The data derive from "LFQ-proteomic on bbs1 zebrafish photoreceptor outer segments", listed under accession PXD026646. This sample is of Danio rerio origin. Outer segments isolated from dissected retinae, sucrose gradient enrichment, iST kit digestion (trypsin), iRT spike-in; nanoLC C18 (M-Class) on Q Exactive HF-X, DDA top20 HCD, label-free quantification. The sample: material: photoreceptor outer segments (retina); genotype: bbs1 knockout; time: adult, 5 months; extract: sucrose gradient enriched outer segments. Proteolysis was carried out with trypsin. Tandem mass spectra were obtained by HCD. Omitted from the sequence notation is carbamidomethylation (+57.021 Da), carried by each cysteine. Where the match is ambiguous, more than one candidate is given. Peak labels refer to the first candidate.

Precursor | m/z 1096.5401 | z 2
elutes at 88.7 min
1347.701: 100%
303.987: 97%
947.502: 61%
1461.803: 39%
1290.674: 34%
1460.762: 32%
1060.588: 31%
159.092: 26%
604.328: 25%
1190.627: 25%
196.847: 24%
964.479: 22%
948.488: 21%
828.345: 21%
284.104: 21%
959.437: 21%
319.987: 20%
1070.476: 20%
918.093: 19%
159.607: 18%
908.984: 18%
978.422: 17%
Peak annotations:
y5: 604.328
y8 +TLE: 947.502
y9 +I: 1060.588
y11 +TE: 1290.674
y12 +G: 1347.701
b2-NH3: 284.104
b7-NH3: 828.345
imm(W): 159.092
Sequence: WNTDNTLGTEITLEDQLTK (0.90)
PTMs: none
Molecular formula: C94H150N24O36
Explained intensity: 45%
Protein match: Non-selective voltage-gated ion channel VDAC1 (vdac1, Q6NWC1)
Position in protein: 75-93